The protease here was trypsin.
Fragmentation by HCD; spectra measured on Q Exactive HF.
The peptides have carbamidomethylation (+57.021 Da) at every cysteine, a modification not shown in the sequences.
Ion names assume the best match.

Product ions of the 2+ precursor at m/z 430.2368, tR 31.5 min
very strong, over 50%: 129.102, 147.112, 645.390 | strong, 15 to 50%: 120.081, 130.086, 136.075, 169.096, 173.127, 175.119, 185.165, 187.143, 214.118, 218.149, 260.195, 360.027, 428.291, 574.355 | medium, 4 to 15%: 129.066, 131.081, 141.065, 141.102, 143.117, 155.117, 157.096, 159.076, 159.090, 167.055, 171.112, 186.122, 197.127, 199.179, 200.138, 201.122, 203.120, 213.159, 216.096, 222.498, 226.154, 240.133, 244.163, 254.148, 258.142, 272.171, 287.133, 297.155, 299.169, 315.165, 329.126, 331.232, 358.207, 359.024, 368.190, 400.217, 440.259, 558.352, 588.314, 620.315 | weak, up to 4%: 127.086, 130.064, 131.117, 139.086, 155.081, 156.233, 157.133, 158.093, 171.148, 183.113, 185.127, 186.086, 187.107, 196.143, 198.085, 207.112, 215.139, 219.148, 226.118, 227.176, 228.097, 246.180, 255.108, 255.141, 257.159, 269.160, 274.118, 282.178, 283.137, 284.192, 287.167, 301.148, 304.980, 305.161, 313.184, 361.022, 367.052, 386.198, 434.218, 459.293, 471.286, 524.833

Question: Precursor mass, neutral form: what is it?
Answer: 858.459 Da. Working: subtract the proton mass 1.00728 from the m/z, then multiply by 2.

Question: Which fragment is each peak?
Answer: y1 = 147.11 | y2 = 260.20 | y3 = 331.23 | y5 = 588.31 | b2 = 159.08 | y1-H2O = 129.10 | y1-NH3 = 130.09 | b2-H2O = 141.07 | b3-H2O = 254.15 | a2 = 131.08 | a3 = 244.16 | int PAL = 282.18 | int CPA = 329.13

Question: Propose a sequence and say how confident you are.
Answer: GTLCPALK
Match confidence: very high, 98%